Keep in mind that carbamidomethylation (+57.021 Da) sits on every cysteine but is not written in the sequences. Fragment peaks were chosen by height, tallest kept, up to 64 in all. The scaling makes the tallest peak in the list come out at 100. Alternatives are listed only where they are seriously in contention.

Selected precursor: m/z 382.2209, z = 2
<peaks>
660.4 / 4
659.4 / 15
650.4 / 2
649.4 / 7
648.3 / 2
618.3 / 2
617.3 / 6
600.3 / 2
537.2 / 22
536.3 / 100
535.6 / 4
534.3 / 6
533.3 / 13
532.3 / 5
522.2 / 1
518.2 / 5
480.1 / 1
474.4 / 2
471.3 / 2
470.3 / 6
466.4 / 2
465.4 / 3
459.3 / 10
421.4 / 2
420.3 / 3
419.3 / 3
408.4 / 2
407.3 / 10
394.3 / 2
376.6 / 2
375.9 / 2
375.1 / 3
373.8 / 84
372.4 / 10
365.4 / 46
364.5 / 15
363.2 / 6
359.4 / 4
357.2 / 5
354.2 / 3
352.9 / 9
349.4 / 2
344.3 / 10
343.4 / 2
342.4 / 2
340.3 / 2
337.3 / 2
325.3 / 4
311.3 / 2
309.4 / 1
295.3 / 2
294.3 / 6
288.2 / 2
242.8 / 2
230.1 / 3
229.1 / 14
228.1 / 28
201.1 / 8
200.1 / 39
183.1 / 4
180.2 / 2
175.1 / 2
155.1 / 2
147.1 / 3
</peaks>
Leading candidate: AGVELFK
Assignment confidence: good
Modifications: none | Formula: C36H58N8O10 | Precursor error: -0.4 ppm | Cleavages seen: 4 of 6 | Protein: Uncharacterized protein (CGI_10019524, K1Q082) | Protein positions: 115-121 | Species: Magallana gigas | Residues the ladder does not order: A1-V3
Peak labels: {"536.3": "y4+", "200.1": "a3+", "228.1": "b3+", "537.2": "y4+ isotope", "407.3": "y3+", "294.3": "y2+", "470.3": "b5+", "617.3": "b6+", "357.2": "b4+", "147.1": "y1+", "471.3": "b5+ isotope", "408.4": "y3+ isotope", "618.3": "b6+ isotope"}

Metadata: Material from Magallana gigas was analysed. The sample: material: gill mitochondria; extract: phosphoprotein-enriched mitochondrial proteins. Protease for the digest: trypsin. Fragment masses are of low resolution, good to about 0.5 m/z.